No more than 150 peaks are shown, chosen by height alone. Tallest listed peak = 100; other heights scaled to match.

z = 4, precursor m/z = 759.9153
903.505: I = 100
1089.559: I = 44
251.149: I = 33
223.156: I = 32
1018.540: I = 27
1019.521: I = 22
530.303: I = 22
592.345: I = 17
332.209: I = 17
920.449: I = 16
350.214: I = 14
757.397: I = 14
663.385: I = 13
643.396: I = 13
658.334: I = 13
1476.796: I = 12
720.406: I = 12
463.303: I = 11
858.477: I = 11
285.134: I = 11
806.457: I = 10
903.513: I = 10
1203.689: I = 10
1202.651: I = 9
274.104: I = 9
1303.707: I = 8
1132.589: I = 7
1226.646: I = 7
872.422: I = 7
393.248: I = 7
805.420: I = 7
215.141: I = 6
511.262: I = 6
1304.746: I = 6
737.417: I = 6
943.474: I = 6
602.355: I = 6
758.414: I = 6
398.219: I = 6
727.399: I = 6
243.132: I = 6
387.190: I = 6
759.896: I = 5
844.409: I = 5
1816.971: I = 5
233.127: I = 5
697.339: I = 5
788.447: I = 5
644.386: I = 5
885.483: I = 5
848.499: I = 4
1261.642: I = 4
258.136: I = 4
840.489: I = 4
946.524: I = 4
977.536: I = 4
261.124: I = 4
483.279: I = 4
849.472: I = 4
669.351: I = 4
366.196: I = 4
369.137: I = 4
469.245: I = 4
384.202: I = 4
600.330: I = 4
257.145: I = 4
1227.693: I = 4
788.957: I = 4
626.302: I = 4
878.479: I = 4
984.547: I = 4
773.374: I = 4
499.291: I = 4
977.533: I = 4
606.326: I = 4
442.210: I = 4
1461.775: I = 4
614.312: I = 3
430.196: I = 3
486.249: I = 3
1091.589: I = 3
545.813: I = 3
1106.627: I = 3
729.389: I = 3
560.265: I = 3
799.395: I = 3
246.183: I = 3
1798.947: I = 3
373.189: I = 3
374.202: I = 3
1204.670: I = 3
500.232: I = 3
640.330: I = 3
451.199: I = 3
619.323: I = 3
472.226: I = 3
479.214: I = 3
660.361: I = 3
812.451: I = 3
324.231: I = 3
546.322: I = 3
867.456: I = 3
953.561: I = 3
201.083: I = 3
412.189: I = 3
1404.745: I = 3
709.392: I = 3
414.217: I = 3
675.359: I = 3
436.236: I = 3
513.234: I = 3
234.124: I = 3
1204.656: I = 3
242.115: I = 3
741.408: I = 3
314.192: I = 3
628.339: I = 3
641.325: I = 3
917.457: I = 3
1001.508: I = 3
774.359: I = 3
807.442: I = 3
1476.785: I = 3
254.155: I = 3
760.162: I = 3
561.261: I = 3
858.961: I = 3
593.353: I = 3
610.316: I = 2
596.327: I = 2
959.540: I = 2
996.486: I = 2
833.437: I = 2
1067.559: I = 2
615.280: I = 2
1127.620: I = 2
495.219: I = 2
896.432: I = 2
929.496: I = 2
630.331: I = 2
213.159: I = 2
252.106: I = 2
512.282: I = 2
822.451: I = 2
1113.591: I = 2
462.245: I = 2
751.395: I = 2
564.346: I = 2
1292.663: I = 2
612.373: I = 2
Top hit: HIVLEAGKEILTGDVGTTIADPYLHFVK
P(correct): 99%
Formula: C140H222N34O41
Monoisotopic mass: 3035.6332 Da
Cleavages seen: 24 of 27
Matched peaks: 213.159 -> int(IV); 223.156 -> a2; 233.127 -> int(PY-28); 243.132 -> int(LE); 246.183 -> y2; 251.149 -> b2; 257.145 -> y4-17^2+; 261.124 -> int(PY); 274.104 -> int(TGD); 285.134 -> int(HF); 332.209 -> b3-18; 350.214 -> b3; 384.202 -> int(HFV); 393.248 -> y3; 398.219 -> int(LHF); 463.303 -> b4; 511.262 -> int(PYLH); 530.303 -> y4; 545.813 -> b10^2+; 564.346 -> a5; 592.345 -> b5; 593.353 -> b5 isotope; 602.355 -> b11^2+; 643.396 -> y5; 658.334 -> int(PYLHF); 663.385 -> b6; 720.406 -> b7; 757.397 -> int(PYLHFV); 788.447 -> b15^2+; 806.457 -> y6; 848.499 -> b8; 858.477 -> b17-18^2+; 858.961 -> b17-17^2+; 867.456 -> b17^2+; 903.505 -> y7; 917.457 -> y17^2+; 929.496 -> y26^3+; 959.540 -> b9-18; 977.536 -> b9; 1001.508 -> y8-17; 1018.540 -> y8; 1067.559 -> b21^2+; 1089.559 -> y9; 1202.651 -> y10; 1203.689 -> b11; 1303.707 -> y11; 1304.746 -> b12; 1404.745 -> y12; 1461.775 -> y13; 1476.796 -> b14; 1816.971 -> b18-18

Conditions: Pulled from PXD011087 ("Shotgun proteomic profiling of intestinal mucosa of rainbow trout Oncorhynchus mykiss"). The sample was taken from Oncorhynchus mykiss. The sample: material: posterior intestinal mucosa; treatment: Yersinia ruckeri biotype 2 (A7959-11) bath exposure; time: 3 days post exposure; extract: FASP tryptic digest. Proteolysis was carried out with trypsin. Acquisition instrument: TripleTOF 5600.